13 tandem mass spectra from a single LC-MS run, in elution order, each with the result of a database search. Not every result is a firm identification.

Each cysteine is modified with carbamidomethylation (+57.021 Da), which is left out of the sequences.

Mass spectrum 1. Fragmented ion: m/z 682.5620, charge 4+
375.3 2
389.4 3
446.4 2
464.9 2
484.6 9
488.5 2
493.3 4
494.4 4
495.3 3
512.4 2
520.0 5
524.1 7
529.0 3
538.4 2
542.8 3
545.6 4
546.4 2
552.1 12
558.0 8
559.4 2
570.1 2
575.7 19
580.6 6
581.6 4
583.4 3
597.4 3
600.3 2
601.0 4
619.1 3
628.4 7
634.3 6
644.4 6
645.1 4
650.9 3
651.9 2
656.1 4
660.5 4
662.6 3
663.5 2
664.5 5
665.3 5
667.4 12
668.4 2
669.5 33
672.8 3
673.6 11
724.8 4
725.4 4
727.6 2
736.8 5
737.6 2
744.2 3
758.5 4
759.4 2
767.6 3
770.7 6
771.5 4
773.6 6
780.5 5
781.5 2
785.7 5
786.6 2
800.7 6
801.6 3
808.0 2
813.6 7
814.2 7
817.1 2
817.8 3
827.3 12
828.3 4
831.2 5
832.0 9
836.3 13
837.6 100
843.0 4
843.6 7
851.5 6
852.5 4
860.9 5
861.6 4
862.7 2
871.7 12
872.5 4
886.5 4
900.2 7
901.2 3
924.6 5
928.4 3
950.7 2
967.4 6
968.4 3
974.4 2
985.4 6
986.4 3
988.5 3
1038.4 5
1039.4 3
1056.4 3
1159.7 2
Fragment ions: 575.7: b17-H2O^3 or b17-NH3^3, 667.4: y5, 668.4: y5 iso1, 827.3: y6, 828.3: y6 iso1, 836.3: b16^2, 871.7: b17^2, 928.4: y7, 985.4: y8, 986.4: y8 iso1, 1056.4: y9
Candidate sequences:
- AQAETGEVKGHYLNATAGTCEEMMK isolated at M+1 - firm
Observed mass: 2726.219 Da (M+1 peak)

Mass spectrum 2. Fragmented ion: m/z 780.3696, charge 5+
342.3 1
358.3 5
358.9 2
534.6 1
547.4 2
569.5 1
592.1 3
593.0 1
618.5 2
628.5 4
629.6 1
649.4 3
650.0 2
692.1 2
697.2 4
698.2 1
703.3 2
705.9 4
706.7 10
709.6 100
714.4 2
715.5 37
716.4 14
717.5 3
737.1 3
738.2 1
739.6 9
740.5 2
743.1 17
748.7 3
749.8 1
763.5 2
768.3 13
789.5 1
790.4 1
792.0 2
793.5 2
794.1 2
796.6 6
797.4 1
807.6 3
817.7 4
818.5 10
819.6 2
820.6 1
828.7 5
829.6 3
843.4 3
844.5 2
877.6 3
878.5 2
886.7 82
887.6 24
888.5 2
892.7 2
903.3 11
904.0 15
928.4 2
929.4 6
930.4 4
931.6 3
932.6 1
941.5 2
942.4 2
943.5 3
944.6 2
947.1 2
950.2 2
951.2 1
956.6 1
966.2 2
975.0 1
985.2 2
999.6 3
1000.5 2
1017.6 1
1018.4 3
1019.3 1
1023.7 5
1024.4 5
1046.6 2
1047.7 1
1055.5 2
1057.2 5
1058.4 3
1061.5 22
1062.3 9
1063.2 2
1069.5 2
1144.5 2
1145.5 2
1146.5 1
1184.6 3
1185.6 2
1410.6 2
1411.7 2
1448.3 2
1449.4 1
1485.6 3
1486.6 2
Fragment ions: 358.3: y7^2, 628.5: b6, 629.6: b6 iso1, 715.5: y7, 716.4: y7 iso1, 737.1: b12^2, 793.5: b13^2, 796.6: b7-H2O, 797.4: b7-H2O iso1, 886.7: b15^2, 929.4: b8, 930.4: b8 iso1, 943.5: y9, 944.6: y9 iso1, 950.2: y17^2, 999.6: b17^2, 1057.2: b18^2, 1061.5: b27^3
Candidate sequences:
- ASKPEDWDEREEIADPEDKKPEGWDDIPATIADK isolated at M+2 - good
Observed mass: 3896.812 Da (M+2 peak)

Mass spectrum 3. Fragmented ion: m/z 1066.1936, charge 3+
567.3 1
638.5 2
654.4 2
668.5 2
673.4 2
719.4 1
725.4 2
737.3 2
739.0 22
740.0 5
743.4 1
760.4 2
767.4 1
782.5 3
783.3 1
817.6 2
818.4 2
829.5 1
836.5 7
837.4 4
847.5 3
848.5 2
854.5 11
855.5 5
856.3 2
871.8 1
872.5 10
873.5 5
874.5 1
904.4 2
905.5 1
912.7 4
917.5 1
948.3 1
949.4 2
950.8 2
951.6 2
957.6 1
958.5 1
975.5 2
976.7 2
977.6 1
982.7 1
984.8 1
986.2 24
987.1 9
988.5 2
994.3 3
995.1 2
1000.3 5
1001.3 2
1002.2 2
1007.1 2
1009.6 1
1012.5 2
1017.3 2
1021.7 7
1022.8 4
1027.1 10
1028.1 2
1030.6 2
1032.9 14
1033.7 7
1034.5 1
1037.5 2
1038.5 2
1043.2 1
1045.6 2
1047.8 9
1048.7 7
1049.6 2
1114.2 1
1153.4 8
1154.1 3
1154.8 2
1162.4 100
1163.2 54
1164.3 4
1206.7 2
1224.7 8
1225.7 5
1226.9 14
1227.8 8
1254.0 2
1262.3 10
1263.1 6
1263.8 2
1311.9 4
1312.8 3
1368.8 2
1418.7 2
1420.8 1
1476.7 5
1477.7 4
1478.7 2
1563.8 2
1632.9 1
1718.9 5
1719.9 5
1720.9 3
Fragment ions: 739.0: y18^2, 760.4: y10, 782.5: y19^2, 854.5: b9-H2O, 855.5: b9-H2O iso1, 872.5: b9, 873.5: b9 iso1, 904.4: y12, 905.5: y12 iso1, 951.6: b10-H2O, 986.2: y24^2, 1021.7: y25^2, 1162.4: y28^2, 1224.7: b13, 1225.7: b13 iso1, 1226.9: y29^2, 1262.3: y30^2, 1311.9: y31^2, 1476.7: y18, 1477.7: y18 iso1, 1718.9: b19, 1719.9: b19 iso1
Candidate sequences:
- SSVSVLVAEPPSAPPAAASPPSYGASGSGGGGGGSPK isolated at M+2 - good
Observed mass: 3195.559 Da (M+2 peak)

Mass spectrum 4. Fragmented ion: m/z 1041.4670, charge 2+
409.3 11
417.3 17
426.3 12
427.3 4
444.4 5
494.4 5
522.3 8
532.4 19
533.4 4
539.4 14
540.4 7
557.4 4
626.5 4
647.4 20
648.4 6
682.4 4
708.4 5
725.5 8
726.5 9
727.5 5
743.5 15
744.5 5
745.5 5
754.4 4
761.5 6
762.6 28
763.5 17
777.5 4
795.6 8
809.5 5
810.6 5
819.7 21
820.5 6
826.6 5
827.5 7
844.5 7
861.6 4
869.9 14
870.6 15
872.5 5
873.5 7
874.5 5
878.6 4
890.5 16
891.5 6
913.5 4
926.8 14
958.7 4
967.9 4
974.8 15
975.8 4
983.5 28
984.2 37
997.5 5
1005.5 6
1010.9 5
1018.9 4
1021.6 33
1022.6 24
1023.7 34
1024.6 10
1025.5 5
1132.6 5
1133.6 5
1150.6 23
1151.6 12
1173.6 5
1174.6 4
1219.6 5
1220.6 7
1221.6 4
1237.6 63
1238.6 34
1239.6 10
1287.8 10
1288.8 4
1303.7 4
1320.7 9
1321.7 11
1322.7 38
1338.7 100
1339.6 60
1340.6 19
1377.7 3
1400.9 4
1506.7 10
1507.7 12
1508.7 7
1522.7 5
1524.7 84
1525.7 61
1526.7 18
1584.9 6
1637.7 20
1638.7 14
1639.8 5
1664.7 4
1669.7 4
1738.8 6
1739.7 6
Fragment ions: 417.3: y3, 426.3: b4-H2O, 444.4: b4, 532.4: y4, 533.4: y4 iso1, 539.4: b5-H2O, 557.4: b5, 647.4: y5, 648.4: y5 iso1, 725.5: b6-H2O, 726.5: b6-NH3, 727.5: b6-NH3 iso1, 743.5: b6, 762.6: y6 or y12^2, 819.7: y13^2, 826.6: b7-H2O, 827.5: b7-NH3, 844.5: b7, 869.9: y14^2, 872.5: y7-H2O, 873.5: y7-NH3, 874.5: y7-NH3 iso1, 890.5: y7, 891.5: y7 iso1, 913.5: b8-H2O, 926.8: y15^2, 983.5: y16^2, 1021.6: y8, 1022.6: y8 iso1, 1132.6: y9-H2O, 1133.6: y9-NH3, 1150.6: y9, 1151.6: y9 iso1, 1173.6: b10-H2O, 1219.6: y10-H2O, 1220.6: y10-NH3, 1221.6: y10-NH3 iso1, 1237.6: y10, 1238.6: y10 iso1, 1320.7: y11-H2O, 1321.7: y11-NH3, 1338.7: y11, 1339.6: y11 iso1, 1506.7: y12-H2O, 1507.7: y12-NH3, 1508.7: y12-NH3 iso1, 1524.7: y12, 1525.7: y12 iso1, 1637.7: y13, 1638.7: y13 iso1, 1664.7: b14
Candidate sequences:
- DNLTLWTSEMQDDDKNR isolated at M+1 - firm
Observed mass: 2080.919 Da (M+1 peak)

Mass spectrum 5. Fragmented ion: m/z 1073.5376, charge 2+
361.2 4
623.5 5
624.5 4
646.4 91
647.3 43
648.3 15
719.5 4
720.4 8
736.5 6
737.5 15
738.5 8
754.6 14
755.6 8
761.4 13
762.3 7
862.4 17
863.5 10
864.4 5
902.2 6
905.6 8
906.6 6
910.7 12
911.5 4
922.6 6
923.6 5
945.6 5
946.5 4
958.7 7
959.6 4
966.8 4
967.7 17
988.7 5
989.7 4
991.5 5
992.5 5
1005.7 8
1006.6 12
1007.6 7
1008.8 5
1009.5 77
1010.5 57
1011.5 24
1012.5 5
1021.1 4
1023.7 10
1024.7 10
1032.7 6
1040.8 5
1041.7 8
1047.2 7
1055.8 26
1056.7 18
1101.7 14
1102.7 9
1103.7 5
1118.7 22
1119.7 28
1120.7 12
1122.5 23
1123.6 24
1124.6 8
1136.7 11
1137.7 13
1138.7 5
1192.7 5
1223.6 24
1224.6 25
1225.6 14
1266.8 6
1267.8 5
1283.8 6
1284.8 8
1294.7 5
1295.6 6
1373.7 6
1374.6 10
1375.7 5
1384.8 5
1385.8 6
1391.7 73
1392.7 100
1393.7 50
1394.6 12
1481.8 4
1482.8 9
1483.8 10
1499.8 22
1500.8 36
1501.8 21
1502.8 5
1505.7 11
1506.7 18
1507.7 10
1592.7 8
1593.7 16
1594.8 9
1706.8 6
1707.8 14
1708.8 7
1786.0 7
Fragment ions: 361.2: y3, 623.5: b6-NH3, 646.4: y6, 647.3: y6 iso1, 737.5: b7-H2O, 761.4: y7, 762.3: y7 iso1, 862.4: y8, 863.5: y8 iso1, 905.6: b9-H2O, 923.6: b9, 967.7: y18^2, 991.5: y9-H2O, 992.5: y9-NH3, 1006.6: b10-H2O, 1009.5: y9, 1010.5: y9 iso1, 1119.7: b11-H2O, 1122.5: y10, 1137.7: b11, 1138.7: b11 iso1, 1223.6: y11, 1266.8: b12-H2O, 1284.8: b12, 1294.7: y12, 1373.7: y13-H2O, 1374.6: y13-NH3, 1375.7: y13-NH3 iso1, 1385.8: b13, 1391.7: y13, 1482.8: b14-H2O, 1483.8: b14-NH3, 1500.8: b14, 1501.8: b14 iso1, 1506.7: y14, 1507.7: y14 iso1, 1593.7: y15, 1594.8: y15 iso1, 1707.8: y16, 1708.8: y16 iso1, 1786.0: b17
Candidate sequences:
- VILLNSN(+0.98)PATIM(+15.99)TDPGMADR - tentative
- VILLN(+0.98)SNPATIM(+15.99)TDPGMADR - speculative
- VILLNSNPATIM(+15.99)TDPGMADR isolated at M+1 - speculative
Either deamidation, or the instrument picked a heavier isotope.
Observed mass: 2145.061 Da

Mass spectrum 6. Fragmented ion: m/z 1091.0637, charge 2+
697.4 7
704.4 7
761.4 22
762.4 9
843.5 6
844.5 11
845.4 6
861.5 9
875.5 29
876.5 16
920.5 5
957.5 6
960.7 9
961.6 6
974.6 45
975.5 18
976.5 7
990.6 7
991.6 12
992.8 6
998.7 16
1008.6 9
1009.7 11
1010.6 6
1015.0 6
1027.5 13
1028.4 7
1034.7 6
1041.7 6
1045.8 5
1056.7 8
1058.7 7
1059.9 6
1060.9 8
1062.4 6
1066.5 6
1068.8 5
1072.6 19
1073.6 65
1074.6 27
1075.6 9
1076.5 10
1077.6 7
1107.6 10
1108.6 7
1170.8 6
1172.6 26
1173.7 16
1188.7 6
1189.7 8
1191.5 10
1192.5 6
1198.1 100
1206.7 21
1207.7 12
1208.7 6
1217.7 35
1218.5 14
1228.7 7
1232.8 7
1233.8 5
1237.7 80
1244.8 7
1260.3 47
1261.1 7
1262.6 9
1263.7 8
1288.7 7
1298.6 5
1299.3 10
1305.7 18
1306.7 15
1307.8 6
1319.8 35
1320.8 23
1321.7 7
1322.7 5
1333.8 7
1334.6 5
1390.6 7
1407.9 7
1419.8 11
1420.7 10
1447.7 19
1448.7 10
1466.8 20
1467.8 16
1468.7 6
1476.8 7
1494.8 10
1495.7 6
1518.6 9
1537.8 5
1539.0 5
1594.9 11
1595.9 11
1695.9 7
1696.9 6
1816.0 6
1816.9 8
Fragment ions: 697.4: b8-NH3, 704.4: y6, 761.4: y7, 762.4: y7 iso1, 843.5: b9-H2O, 844.5: b9-NH3, 845.4: b9-NH3 iso1, 861.5: b9, 875.5: y8, 876.5: y8 iso1, 957.5: y9-NH3, 974.6: y9, 975.5: y9 iso1, 990.6: b10-H2O, 991.6: b10-NH3, 992.8: b10-NH3 iso1, 1008.6: b10, 1056.7: y10-NH3, 1073.6: y10, 1074.6: y10 iso1, 1107.6: b11, 1108.6: b11 iso1, 1172.6: y11, 1173.7: y11 iso1, 1188.7: b12-H2O, 1189.7: b12-NH3, 1206.7: b12, 1207.7: b12 iso1, 1288.7: b13-NH3, 1305.7: b13, 1306.7: b13 iso1, 1319.8: y12, 1320.8: y12 iso1, 1419.8: b14, 1420.7: b14 iso1, 1466.8: y13, 1467.8: y13 iso1, 1476.8: b15, 1537.8: y14, 1539.0: y14 iso1, 1594.9: y15, 1595.9: y15 iso1, 1695.9: y16, 1696.9: y16 iso1, 1816.0: b18, 1816.9: b18 iso1
Candidate sequences:
- AVANETGAFFVVVNGPEIMSK isolated at M+1 - good
Observed mass: 2180.113 Da (M+1 peak)

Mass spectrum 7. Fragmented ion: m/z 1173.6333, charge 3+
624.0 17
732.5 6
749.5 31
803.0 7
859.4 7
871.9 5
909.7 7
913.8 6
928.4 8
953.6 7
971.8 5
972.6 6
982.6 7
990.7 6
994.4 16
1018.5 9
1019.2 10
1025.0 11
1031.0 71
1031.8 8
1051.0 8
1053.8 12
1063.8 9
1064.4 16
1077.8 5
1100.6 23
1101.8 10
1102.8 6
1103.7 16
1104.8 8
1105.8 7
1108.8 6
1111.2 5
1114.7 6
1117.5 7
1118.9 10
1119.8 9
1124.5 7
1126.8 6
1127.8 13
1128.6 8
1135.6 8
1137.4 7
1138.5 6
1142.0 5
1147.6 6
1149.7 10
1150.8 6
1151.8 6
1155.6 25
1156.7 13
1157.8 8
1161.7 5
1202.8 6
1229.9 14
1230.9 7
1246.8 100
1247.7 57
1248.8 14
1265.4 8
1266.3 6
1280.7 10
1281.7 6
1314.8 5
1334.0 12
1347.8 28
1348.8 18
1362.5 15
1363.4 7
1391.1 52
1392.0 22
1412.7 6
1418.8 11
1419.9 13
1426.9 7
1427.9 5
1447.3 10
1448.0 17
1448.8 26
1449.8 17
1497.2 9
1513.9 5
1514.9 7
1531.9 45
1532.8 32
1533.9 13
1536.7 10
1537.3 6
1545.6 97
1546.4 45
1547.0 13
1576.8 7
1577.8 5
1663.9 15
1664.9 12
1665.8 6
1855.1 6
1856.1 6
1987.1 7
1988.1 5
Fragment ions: 624.0: y11^2, 928.4: b19^2, 953.6: y8, 971.8: b20^2, 994.4: y18^2, 1031.0: y30^3, 1051.0: y19^2, 1063.8: y31^3, 1117.5: b12, 1127.8: b23-H2O^2, 1149.7: y10, 1150.8: y10 iso1, 1229.9: y23^2, 1246.8: y11, 1247.7: y11 iso1, 1265.4: y24^2, 1334.0: y25^2 or b27^2, 1347.8: y12, 1348.8: y12 iso1, 1362.5: y26^2, 1391.1: y27^2, 1418.8: b15, 1447.3: y28^2, 1448.8: y13, 1449.8: y13 iso1, 1497.2: y29^2, 1531.9: b16, 1532.8: b16 iso1, 1545.6: y30^2, 1576.8: y14, 1577.8: y14 iso1, 1663.9: y15, 1664.9: y15 iso1, 1855.1: b19, 1856.1: b19 iso1, 1987.1: y18, 1988.1: y18 iso1
Candidate sequences:
- DVDVPVIGGHAGSTILPLLSQTTPPVTFTEAEKK isolated at M+1 - good
Observed mass: 3517.878 Da (M+1 peak)

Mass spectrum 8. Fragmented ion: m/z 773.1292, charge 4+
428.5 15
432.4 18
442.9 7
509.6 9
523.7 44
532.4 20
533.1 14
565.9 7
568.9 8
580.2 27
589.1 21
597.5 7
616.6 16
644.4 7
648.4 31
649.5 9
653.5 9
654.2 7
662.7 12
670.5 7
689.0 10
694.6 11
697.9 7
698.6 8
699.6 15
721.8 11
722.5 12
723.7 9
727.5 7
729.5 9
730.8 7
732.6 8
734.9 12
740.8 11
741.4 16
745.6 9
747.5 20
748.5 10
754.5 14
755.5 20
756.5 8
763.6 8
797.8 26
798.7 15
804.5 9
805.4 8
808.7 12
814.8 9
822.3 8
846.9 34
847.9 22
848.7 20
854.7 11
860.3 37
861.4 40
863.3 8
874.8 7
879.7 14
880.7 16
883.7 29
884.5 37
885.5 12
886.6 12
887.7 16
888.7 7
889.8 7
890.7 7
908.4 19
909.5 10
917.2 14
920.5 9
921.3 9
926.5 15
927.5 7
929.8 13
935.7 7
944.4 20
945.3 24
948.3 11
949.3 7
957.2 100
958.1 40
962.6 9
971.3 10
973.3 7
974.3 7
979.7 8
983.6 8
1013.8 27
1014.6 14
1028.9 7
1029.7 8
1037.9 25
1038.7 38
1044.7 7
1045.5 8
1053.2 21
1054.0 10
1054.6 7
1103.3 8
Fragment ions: 428.5: b8^2, 432.4: y4, 442.9: y8^2, 648.4: y6, 649.5: y6 iso1, 662.7: b12^2, 741.4: b14^2, 747.5: y7, 748.5: y7 iso1, 804.5: y14^2, 846.9: y23^3, 883.7: y16^2, 884.5: y8, 885.5: y8 iso1, 926.5: b9, 927.5: b9 iso1, 929.8: b17^2, 957.2: y17^2, 983.6: y9, 1013.8: y18^2, 1103.3: b20^2
Candidate sequences:
- EGEHVFGVAHIFASFNDTFVHVTDLSGR isolated at M+1 - firm
Observed mass: 3088.488 Da (M+1 peak)

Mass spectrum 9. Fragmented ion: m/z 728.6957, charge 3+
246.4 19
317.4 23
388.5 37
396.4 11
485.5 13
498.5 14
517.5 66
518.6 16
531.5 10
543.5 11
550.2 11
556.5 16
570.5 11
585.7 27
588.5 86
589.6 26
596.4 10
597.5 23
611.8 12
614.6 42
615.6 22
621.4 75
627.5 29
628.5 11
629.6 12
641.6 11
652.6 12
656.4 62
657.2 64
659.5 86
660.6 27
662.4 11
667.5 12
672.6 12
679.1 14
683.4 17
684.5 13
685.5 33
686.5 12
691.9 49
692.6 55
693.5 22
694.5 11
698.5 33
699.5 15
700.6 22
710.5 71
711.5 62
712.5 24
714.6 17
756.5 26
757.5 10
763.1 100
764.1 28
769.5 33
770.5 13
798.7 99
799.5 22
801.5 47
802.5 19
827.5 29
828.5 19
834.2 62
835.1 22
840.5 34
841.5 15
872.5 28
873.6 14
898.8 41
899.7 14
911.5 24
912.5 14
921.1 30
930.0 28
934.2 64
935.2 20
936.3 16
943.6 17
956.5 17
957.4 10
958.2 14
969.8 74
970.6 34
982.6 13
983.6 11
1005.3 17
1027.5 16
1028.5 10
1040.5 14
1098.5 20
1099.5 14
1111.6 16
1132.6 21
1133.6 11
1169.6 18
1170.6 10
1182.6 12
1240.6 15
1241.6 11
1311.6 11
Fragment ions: 246.4: y2, 317.4: y3, 388.5: y4, 396.4: b5-H2O, 517.5: y5, 518.6: y5 iso1, 543.5: b6 or y13^2, 550.2: b13^2, 585.7: b14^2, 588.5: y6, 589.6: y6 iso1, 596.4: b7-H2O, 614.6: y15^2 or b7, 641.6: y7-H2O, 656.4: b16^2, 659.5: y7, 660.6: y7 iso1, 667.5: b8-H2O, 679.1: y16^2, 685.5: b8, 686.5: b8 iso1, 691.9: b17^2, 714.6: y17^2, 756.5: b9, 757.5: b9 iso1, 763.1: b19^2, 798.7: b20^2, 801.5: y9, 802.5: y9 iso1, 827.5: b10, 828.5: b10 iso1, 834.2: b21^2, 872.5: y10, 873.6: y10 iso1, 898.8: b22^2, 921.1: y22^2, 934.2: b23^2, 943.6: y11, 956.5: b11 or y23^2, 969.8: b24^2, 1005.3: b25^2, 1169.6: b14, 1170.6: b14 iso1
Candidate sequences:
- EAAAAEAAAAEAAAAAAAAAAEAAAR isolated at M+1 - firm
Observed mass: 2183.065 Da (M+1 peak)

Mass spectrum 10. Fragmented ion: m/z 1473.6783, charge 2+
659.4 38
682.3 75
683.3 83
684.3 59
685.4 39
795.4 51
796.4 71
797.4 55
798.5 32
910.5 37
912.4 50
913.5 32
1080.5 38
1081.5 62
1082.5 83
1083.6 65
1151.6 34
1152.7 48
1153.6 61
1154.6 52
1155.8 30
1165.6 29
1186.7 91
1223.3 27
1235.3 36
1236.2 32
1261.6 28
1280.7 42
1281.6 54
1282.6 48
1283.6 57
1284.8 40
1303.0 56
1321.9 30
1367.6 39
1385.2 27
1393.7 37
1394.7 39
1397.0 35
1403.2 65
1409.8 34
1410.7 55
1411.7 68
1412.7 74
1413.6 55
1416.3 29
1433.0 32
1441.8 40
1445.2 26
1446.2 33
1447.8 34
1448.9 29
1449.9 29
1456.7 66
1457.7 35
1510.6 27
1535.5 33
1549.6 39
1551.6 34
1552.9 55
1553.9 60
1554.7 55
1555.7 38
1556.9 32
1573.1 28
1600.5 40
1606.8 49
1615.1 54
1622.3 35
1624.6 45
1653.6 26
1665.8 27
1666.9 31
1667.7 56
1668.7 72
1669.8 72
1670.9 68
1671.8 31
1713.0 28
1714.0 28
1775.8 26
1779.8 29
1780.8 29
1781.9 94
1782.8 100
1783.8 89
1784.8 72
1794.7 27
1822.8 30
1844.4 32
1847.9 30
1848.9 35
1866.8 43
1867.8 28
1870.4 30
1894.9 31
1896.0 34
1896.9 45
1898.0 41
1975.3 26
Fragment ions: 682.3: y5, 795.4: y6, 910.5: y7, 1080.5: y9, 1151.6: y10, 1280.7: y11, 1551.6: y14, 1666.9: y15, 1779.8: y16, 1780.8: y16 iso1
Candidate sequences:
- TIECPADTYILDAAEEAGLDLPYSCR isolated at M+3 - good
Observed mass: 2945.342 Da (M+3 peak)

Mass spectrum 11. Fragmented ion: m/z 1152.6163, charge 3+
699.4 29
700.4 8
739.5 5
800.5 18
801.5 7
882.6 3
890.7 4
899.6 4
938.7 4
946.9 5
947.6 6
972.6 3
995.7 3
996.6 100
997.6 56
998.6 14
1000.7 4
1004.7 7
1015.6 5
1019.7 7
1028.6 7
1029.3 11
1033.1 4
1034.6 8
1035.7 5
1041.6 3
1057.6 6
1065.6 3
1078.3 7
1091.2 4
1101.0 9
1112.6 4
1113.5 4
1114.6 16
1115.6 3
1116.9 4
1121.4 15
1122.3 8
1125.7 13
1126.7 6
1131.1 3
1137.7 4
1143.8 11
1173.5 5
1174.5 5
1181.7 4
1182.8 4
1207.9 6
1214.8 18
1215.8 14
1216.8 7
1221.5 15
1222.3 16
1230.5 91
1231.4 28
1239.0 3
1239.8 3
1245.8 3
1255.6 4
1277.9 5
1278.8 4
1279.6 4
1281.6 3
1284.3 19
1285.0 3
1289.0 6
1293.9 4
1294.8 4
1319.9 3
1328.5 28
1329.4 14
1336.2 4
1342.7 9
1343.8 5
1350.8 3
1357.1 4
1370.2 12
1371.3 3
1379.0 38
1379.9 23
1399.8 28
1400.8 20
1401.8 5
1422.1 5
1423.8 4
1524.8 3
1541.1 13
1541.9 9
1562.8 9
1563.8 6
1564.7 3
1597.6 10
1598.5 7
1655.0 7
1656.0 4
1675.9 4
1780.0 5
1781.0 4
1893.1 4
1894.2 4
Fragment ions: 699.4: y6, 739.5: b7, 800.5: y7, 801.5: y7 iso1, 890.7: b16^2, 899.6: y8, 996.6: y9, 997.6: y9 iso1, 1028.6: b18^2, 1034.6: b10, 1035.7: b10 iso1, 1121.4: b20^2, 1125.7: y10-H2O, 1137.7: y20^2, 1143.8: y10, 1181.7: b11, 1182.8: b11 iso1, 1214.8: y11, 1215.8: y11 iso1, 1230.5: b22^2, 1328.5: b24^2, 1342.7: y12, 1343.8: y12 iso1, 1379.0: b25^2, 1399.8: y13, 1400.8: y13 iso1, 1423.8: b13, 1541.1: b28^2, 1562.8: y14, 1563.8: y14 iso1, 1597.6: b29^2, 1655.0: b30^2, 1675.9: y15, 1780.0: b16, 1781.0: b16 iso1, 1893.1: b17, 1894.2: b17 iso1
Candidate sequences:
- AAIRDPDPVVFLENEILYGQAFPVTPQVLDK isolated at M+1 - firm
Observed mass: 3454.827 Da (M+1 peak)

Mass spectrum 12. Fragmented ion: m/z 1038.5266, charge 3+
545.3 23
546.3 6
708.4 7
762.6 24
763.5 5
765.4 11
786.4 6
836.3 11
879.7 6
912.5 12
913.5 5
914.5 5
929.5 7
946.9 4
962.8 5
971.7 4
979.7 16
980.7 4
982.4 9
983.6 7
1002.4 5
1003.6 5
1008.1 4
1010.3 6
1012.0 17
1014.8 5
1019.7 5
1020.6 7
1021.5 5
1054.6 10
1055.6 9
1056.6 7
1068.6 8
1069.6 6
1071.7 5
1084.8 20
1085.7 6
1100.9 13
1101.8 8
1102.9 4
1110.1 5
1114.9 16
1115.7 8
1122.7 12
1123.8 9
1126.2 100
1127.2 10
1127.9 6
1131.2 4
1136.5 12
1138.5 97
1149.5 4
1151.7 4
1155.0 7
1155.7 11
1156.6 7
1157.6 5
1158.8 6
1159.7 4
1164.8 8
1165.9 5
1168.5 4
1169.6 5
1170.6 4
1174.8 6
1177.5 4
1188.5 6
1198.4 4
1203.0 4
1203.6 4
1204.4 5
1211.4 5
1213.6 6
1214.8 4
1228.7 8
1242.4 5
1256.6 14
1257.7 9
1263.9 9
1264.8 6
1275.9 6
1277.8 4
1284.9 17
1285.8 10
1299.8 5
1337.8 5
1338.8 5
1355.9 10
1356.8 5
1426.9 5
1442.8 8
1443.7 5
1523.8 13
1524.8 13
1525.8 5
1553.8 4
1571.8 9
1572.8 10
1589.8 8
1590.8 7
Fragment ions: 545.3: y4, 546.3: y4 iso1, 708.4: y5, 762.6: y14^2, 765.4: y6, 786.4: b8, 836.3: y15^2, 912.5: y7, 913.5: y7 iso1, 914.5: b9, 979.7: y18^2, 1068.6: y9, 1069.6: y9 iso1, 1071.7: y20^2, 1138.5: b12-NH3, 1155.7: b12, 1156.6: b12 iso1, 1169.6: y10, 1170.6: y10 iso1, 1256.6: y11, 1257.7: y11 iso1, 1263.9: y24^2, 1284.9: b26^2, 1337.8: b14-H2O, 1355.9: y26^2 or b14, 1442.8: b15, 1443.7: b15 iso1, 1523.8: y14, 1524.8: y14 iso1, 1589.8: b16, 1590.8: b16 iso1
Candidate sequences:
- SSVELAAQQGLASLSFPGISTGVFGYPWDK isolated at M+1 - firm
Observed mass: 3112.558 Da (M+1 peak)

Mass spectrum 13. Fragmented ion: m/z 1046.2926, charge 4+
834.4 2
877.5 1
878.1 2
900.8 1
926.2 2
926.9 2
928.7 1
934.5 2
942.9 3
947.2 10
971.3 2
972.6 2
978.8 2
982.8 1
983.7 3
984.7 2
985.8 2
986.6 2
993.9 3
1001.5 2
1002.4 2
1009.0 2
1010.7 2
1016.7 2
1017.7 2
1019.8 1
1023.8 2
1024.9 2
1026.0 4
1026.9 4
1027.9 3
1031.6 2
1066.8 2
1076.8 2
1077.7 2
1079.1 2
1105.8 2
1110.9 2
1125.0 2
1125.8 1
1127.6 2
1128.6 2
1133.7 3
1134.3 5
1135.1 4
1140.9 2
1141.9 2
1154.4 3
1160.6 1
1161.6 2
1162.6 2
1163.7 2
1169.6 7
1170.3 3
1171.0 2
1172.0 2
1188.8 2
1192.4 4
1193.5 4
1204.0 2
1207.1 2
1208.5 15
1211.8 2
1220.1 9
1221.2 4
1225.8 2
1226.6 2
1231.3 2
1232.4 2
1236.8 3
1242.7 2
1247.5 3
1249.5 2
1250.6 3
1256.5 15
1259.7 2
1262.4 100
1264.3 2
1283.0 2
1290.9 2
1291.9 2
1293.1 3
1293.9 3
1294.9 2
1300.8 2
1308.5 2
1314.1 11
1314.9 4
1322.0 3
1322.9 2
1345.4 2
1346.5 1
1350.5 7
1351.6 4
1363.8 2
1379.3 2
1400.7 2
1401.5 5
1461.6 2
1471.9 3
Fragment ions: 1133.7: y19^2, 1220.1: y21^2, 1250.6: b11-H2O, 1314.1: y35^3
Candidate sequences:
- ELGVPIIMHDYLTGGFTANTSLAIYCRDNGLLLHIHR isolated at M+1 - tentative
- ELGVPIIMHDYLTGGFTANTSLAIYCRDN(+0.98)GLLLHIHR - speculative
- ELGVPIIMHDYLTGGFTAN(+0.98)TSLAIYCRDNGLLLHIHR - speculative
Either deamidation, or the instrument picked a heavier isotope.
Observed mass: 4181.141 Da (M+1 peak)

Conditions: The sample under study is from Chlamydomonas reinhardtii. Experimental condition: run type: fraction series; material: whole cells; fraction: 50. The sample was digested using trypsin. The data were collected using CID fragmentation. The fragment scans are low resolution (about ±0.5 m/z).